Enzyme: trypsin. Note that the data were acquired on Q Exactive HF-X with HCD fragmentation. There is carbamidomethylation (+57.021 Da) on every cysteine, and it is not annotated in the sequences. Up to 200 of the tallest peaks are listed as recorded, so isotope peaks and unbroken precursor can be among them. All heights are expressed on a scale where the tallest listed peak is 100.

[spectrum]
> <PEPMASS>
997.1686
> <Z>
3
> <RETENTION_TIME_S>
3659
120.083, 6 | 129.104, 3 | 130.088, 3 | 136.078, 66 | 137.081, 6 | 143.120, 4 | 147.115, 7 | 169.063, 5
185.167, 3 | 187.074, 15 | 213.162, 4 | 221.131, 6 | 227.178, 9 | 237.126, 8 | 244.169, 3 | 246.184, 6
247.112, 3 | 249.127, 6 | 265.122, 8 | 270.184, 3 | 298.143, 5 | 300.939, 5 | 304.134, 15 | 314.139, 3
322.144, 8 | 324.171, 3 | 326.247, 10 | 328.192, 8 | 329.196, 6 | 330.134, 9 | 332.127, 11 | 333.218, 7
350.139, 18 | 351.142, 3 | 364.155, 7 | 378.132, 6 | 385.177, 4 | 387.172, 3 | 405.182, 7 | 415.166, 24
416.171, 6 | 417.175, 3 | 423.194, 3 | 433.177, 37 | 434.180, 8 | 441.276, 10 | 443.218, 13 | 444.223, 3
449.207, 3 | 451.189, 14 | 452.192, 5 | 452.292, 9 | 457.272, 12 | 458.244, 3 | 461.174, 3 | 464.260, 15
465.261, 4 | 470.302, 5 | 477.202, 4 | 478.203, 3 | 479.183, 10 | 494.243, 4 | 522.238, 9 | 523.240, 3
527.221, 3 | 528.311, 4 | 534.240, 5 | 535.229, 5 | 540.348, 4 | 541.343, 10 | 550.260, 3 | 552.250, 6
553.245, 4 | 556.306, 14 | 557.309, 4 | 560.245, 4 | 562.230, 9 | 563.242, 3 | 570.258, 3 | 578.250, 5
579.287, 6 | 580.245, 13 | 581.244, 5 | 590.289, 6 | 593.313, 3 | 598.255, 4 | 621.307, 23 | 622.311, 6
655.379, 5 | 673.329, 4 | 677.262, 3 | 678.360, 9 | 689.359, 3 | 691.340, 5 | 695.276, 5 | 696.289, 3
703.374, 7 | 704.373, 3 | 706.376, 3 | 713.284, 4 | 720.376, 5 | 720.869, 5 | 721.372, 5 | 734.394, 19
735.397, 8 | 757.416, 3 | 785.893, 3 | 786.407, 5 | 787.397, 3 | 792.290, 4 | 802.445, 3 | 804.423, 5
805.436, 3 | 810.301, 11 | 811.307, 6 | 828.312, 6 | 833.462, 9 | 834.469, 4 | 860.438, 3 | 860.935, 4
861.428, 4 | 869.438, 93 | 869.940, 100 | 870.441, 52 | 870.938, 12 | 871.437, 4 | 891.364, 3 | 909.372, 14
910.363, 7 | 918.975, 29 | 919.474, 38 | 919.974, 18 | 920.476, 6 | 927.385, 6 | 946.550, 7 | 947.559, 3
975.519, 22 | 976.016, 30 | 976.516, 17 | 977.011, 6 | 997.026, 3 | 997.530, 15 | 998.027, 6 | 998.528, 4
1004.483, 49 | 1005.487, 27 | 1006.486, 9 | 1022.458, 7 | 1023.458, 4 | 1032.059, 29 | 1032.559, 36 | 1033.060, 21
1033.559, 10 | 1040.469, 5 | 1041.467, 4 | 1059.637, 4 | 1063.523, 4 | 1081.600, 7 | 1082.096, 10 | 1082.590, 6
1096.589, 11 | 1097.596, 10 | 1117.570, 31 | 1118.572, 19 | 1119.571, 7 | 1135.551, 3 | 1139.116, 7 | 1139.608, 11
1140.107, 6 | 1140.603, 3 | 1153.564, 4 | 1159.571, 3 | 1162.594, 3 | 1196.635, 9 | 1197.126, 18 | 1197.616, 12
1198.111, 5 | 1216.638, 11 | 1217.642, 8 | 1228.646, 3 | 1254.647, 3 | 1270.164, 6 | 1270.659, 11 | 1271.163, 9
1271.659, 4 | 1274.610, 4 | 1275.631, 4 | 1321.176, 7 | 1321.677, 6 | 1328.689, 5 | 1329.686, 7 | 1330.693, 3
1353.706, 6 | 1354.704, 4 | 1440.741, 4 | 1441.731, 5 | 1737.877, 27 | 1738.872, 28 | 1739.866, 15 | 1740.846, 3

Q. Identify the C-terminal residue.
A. K = lysine.

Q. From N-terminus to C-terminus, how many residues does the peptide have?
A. Its length is 27 residues.

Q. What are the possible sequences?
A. EGYTFDDVLLVPAESHVLPNDVDMSVK
Posterior probability: 99%

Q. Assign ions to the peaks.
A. [(120.083, "imm. F"), (129.104, "y1-H2O"), (130.088, "y1-NH3"), (136.078, "imm. Y"), (137.081, "imm. Y isotope"), (147.115, "y1"), (169.063, "b2-H2O"), (185.167, "internal VL-CO"), (187.074, "b2"), (213.162, "internal VL"), (221.131, "internal TF-CO"), (227.178, "internal LL"), (237.126, "internal YT-CO"), (246.184, "y2"), (247.112, "internal YT-H2O"), (249.127, "internal TF"), (265.122, "internal YT"), (298.143, "internal PAE"), (322.144, "a3"), (324.171, "internal SHV"), (326.247, "internal VLL"), (328.192, "internal DVL"), (330.134, "internal DDV"), (332.127, "b3-H2O"), (333.218, "y3"), (350.139, "b3"), (351.142, "b3 isotope"), (364.155, "internal TFD"), (378.132, "internal FDD"), (385.177, "internal PAES"), (423.194, "a4"), (433.177, "b4-H2O"), (434.180, "b4-H2O isotope"), (441.276, "internal DVLL"), (443.218, "internal DDVL"), (444.223, "internal DDVL isotope"), (451.189, "b4"), (452.192, "b4 isotope"), (461.174, "internal DVDM"), (464.260, "y4"), (465.261, "y4 isotope"), (477.202, "internal FDDV"), (479.183, "internal TFDD"), (522.238, "internal PAESH"), (523.240, "internal PAESH isotope"), (527.221, "internal YTFD"), (579.287, "y5"), (580.245, "b5-H2O"), (581.244, "b5-H2O isotope"), (598.255, "b5"), (621.307, "internal PAESHV"), (622.311, "internal PAESHV isotope"), (678.360, "y6"), (695.276, "b6-H2O"), (713.284, "b6"), (720.869, "y13++"), (721.372, "y13++ isotope"), (810.301, "b7-H2O"), (811.307, "b7-H2O isotope"), (828.312, "b7"), (860.438, "y16-H2O++"), (860.935, "y16-H2O++ isotope"), (869.438, "y16++"), (869.940, "y16++ isotope"), (870.441, "y16++ 2nd isotope"), (870.938, "y16++ 3rd isotope"), (909.372, "b8-H2O"), (918.975, "y17++"), (919.474, "y17++ isotope"), (919.974, "y17++ 2nd isotope"), (920.476, "y17++ 3rd isotope"), (927.385, "b8"), (975.519, "y18++"), (976.016, "y18++ isotope"), (976.516, "y18++ 2nd isotope"), (977.011, "y18++ 3rd isotope"), (1004.483, "y9"), (1005.487, "y9 isotope"), (1006.486, "y9 2nd isotope"), (1022.458, "b9-H2O"), (1023.458, "b9-H2O isotope"), (1032.059, "y19++"), (1032.559, "y19++ isotope"), (1033.060, "y19++ 2nd isotope"), (1033.559, "y19++ 3rd isotope"), (1040.469, "b9"), (1041.467, "b9 isotope"), (1081.600, "y20++"), (1082.096, "y20++ isotope"), (1082.590, "y20++ 2nd isotope"), (1117.570, "y10"), (1118.572, "y10 isotope"), (1119.571, "y10 2nd isotope"), (1135.551, "b10-H2O"), (1139.116, "y21++"), (1139.608, "y21++ isotope"), (1140.107, "y21++ 2nd isotope"), (1140.603, "y21++ 3rd isotope"), (1153.564, "b10"), (1196.635, "y22++"), (1216.638, "y11"), (1217.642, "y11 isotope"), (1270.164, "y23++"), (1270.659, "y23++ isotope"), (1271.163, "y23++ 2nd isotope"), (1271.659, "y23++ 3rd isotope"), (1353.706, "y12"), (1354.704, "y12 isotope"), (1440.741, "y13"), (1737.877, "y16"), (1738.872, "y16 isotope"), (1739.866, "y16 2nd isotope")]
Looks chimeric with: TTEYGITMPEIWIEPGR, 2+, precursor 997.01. Ions: y3 329.196, y4 458.244, y9 1096.589, y11 1328.689